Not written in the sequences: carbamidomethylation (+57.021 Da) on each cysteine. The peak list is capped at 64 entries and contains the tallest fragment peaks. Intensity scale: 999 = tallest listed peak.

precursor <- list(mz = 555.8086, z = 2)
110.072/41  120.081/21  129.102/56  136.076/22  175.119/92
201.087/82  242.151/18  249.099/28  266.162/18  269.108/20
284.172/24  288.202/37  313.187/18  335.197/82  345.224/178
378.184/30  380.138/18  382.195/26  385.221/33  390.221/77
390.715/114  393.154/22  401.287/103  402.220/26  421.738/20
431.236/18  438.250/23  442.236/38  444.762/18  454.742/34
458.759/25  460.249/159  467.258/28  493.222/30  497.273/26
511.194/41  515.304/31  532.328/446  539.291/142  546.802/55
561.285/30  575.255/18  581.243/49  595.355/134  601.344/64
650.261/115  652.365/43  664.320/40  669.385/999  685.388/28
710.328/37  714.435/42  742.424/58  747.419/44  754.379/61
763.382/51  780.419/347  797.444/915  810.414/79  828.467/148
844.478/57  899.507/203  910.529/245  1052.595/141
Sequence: EAIQHMIIR
Posterior probability: 70%
Runners-up: EALQHMILR (confidence 30%)
I/L variants: identical fragment masses.
Peak assignments for the leading candidate:
  110.072 Imm-H
  175.119 y1+
  201.087 b2+
  242.151 int(IQ)
  269.108 int(HM)
  288.202 y2+
  313.187 int(AIQ)
  335.197 y5++
  390.715 y6-NH3++
  401.287 y3+
  515.304 y4-NH3+
  532.328 y4+
  546.802 precursor-H2O++
  652.365 y5-NH3+
  669.385 y5+
  710.328 b6+
  780.419 y6-NH3+
  797.444 y6+
  910.529 y7+

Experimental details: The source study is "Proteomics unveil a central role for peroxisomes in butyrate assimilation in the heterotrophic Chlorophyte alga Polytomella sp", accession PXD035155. The sample was sourced from Polytomella sp. SAG 198.80. Conditions of this sample: strain: SAG 198.80; material: cells; medium: HBP medium with butyrate (1 gC/L); time: exponential growth phase. The sample was digested using trypsin. Note that the instrument was Q Exactive HF.